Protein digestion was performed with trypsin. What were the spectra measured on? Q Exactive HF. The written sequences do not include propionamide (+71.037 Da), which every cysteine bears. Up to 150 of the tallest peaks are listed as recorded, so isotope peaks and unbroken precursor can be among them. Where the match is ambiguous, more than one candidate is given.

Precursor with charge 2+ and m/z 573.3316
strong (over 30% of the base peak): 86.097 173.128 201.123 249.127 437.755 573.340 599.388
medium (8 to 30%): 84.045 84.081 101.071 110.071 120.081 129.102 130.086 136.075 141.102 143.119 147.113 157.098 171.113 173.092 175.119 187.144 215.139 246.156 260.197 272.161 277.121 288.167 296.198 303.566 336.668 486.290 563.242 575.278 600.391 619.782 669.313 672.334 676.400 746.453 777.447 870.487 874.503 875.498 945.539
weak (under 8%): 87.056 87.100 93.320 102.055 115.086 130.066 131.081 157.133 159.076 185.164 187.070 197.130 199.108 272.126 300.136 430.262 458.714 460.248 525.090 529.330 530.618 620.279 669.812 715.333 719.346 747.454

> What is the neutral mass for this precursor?
M = (m/z − 1.00728) × 2 = 1144.649 Da.

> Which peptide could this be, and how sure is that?
SLAPTFVSPVK
Conf.: 99%

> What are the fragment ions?
84.081 (imm(K-NH3)), 86.097 (imm(L/I)), 87.100 (imm(L/I) isotope), 120.081 (imm(F)), 129.102 (y1-H2O), 130.086 (y1-NH3), 147.113 (y1), 173.128 (a2), 201.123 (b2), 272.161 (b3), 430.262 (y4), 437.755 (y8 2+), 529.330 (y5), 676.400 (y6), 777.447 (y7), 874.503 (y8), 945.539 (y9)

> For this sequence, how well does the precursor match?
The m/z calculates to 573.3319, so the error is -0.5 ppm.

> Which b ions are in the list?
b2 and b3.

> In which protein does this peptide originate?
Interferon-induced, double-stranded RNA-activated protein kinase (EIF2AK2, F6Q5B6), residues 237 to 247 (other genes whose proteins hold it: 1).

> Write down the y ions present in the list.
y1, y4, y5, y6, y7, y8 and y9.